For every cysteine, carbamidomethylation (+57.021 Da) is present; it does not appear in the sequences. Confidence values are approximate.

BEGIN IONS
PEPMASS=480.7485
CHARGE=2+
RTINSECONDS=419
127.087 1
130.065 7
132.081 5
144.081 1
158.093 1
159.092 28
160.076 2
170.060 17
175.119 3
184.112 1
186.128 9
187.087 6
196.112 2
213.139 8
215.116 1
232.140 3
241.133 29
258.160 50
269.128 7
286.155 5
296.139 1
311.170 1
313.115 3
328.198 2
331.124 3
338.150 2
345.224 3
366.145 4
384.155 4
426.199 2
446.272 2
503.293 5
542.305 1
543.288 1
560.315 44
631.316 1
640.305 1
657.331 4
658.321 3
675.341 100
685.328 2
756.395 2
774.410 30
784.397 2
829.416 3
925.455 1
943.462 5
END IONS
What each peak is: 675.341 is y5, 258.160 is a2, 560.315 is y4, 774.410 is y6, 159.092 is imm W, 286.155 is b2, 657.331 is y5-H2O, 175.119 is y1, 658.321 is b5, 756.395 is y6-H2O, 542.305 is y4-H2O, 158.093 is y1-NH3, 640.305 is b5-H2O, 543.288 is y4-NH3
Candidate peptides:
1. WVDEKQR 0.99
Mods: none
Theoretical neutral mass: 959.4825 Da
Bonds covered: 5 of 6
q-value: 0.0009
Precursor neutral mass: 959.482 Da
Order not fixed by the main ion series: E4-K5

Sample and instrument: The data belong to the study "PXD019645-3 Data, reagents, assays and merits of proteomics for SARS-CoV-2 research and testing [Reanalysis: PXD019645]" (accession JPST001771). Conditions of this sample: material: cells. The digesting enzyme was trypsin. Acquired on Orbitrap Fusion Lumos.